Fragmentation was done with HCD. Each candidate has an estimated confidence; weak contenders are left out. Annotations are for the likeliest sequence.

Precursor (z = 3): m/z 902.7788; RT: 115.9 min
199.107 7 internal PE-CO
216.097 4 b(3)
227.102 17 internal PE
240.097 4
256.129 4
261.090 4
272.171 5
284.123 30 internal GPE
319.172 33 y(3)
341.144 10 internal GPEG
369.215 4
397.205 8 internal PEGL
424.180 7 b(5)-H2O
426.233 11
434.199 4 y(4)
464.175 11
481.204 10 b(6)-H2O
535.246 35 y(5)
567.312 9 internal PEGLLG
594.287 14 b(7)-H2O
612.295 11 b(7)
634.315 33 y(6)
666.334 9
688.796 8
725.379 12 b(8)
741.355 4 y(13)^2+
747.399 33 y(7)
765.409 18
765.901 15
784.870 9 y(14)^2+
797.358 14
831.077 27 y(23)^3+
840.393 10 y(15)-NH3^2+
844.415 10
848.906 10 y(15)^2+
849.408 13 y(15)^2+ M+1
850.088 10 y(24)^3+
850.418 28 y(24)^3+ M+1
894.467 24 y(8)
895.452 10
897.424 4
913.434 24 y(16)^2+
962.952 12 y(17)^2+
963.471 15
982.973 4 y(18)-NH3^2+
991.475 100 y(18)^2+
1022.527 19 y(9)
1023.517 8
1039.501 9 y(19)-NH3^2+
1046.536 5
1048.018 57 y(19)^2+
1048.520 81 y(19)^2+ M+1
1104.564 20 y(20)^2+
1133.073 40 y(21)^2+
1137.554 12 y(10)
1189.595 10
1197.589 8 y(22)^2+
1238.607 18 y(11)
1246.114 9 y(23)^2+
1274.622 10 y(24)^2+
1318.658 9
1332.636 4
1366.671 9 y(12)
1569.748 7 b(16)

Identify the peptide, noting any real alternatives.
1. SAGPEGLLGVEQSDKTDQFLVTDSGR (secure, 99%)